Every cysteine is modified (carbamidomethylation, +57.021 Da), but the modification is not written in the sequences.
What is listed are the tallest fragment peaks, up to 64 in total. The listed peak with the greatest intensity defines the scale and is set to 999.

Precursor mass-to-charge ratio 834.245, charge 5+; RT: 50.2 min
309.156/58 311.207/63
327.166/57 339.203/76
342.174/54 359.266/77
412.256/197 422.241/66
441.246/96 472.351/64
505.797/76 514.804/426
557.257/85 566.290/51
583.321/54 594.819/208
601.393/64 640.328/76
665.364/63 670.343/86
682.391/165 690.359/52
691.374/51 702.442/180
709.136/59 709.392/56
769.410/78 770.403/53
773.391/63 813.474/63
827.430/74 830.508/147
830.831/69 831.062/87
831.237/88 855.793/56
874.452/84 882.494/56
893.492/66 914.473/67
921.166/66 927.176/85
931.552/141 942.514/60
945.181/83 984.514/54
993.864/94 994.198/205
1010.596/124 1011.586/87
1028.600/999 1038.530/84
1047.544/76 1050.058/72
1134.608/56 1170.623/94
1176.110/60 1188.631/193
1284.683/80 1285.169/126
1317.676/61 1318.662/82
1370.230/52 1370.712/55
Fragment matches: 1028.600 y9, 514.804 y9²⁺, 594.819 y10²⁺, 994.198 b29³⁺ isotope, 412.256 b4, 1188.631 y10, 702.442 y6, 682.391 b7, 830.508 y7, 931.552 y8, 1010.596 y9-H2O, 441.246 VK[Acetyl]GN internal, 1170.623 b22²⁺, 993.864 b29³⁺, 670.343 PTQTEI internal, 927.176 b27³⁺, 557.257 PTQTE internal, 359.266 y3, 505.797 y9-H2O²⁺, 339.203 QLP internal, 1050.058 b20²⁺, 914.473 y17²⁺, 893.492 b26³⁺, 601.393 y5, 472.351 y4, 665.364 b7-NH3, 813.474 y7-NH3, 1317.676 y11, 309.156 PTQ-H2O internal, 327.166 PTQ internal, 855.793 b25³⁺, 1370.712 y12-H2O, 583.321 b6, 690.359 PVDHQL internal, 566.290 b6-NH3
Proposed peptide: AAVK[Acetyl]GNVINLSLGFSHPVDHQLPAGITAECPTQTEIVLK
How sure: low, 40%
Observed mass: 4166.189 Da

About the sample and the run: Experimental condition: method: data-dependent acquisition. Digestion: trypsin. Which fragmentation method? HCD.